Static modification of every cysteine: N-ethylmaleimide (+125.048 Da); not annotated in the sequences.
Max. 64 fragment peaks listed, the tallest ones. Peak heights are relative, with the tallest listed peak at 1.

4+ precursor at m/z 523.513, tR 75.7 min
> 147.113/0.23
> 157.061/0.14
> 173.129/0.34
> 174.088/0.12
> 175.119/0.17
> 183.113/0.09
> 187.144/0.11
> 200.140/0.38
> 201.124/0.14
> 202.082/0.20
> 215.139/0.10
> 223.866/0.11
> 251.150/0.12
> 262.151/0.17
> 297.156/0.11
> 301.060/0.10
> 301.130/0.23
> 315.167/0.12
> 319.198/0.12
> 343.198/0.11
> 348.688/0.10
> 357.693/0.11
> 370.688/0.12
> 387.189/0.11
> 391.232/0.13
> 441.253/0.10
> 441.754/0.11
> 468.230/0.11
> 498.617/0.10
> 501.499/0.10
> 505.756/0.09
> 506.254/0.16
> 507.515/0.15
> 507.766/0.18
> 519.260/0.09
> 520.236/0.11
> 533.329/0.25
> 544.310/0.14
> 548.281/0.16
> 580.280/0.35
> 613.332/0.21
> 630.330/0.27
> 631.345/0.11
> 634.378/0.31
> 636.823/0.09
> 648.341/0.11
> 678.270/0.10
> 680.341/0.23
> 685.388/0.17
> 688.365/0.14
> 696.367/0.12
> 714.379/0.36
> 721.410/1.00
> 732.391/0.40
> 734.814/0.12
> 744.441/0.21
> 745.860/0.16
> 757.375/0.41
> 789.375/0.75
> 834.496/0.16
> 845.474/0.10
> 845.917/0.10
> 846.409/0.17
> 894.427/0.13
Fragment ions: 175.12 y1 +R, 262.15 y2 +S, 520.24 y4 +EE, 580.28 y9 2+, 387.19 y9 3+, 636.82 y10 2+ +I, 680.34 y11 2+ +S, 745.86 y12 2+ +M, 789.38 y13 2+ +S, 845.92 y14 2+ +I, 505.76 y17 4+ +KNS, 200.14 b2 +AK, 548.28 y9-CH4SO 2+, 648.34 y11-CH4SO 2+, 757.38 y13-CH4SO 2+, 183.11 b2-NH3, 297.16 b3-NH3, 507.52 prec-CH4SO 4+, 519.26 prec-NH3 4+, 315.17 internal-NSI, 507.77 prec-CH4SO 4+ isotope
Putative IDs:
* AKNSISMSIHLNKM(+15.99)EESR, very strong
Elemental formula: C85H147N27O30S2 | Intensity explained: 35% | Backbone bonds with an ion: 11 of 17 | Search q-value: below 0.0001 | Protein match: Microtubule dependent motor protein (Klp61F, Q0PQ31) | Species: Drosophila melanogaster | Observed mass: 2090.023 Da

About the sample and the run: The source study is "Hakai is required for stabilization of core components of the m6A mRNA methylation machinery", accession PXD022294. Organism(s): Drosophila melanogaster. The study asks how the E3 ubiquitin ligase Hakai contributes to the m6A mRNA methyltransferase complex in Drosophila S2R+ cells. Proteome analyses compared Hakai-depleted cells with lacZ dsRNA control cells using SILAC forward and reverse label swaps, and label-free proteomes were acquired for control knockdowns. Sample details: strain: S2R+; material: cells; genotype: control knockdown (lacZ dsRNA). Protein cleavage by trypsin. Data were collected with HCD fragmentation on Q Exactive Plus.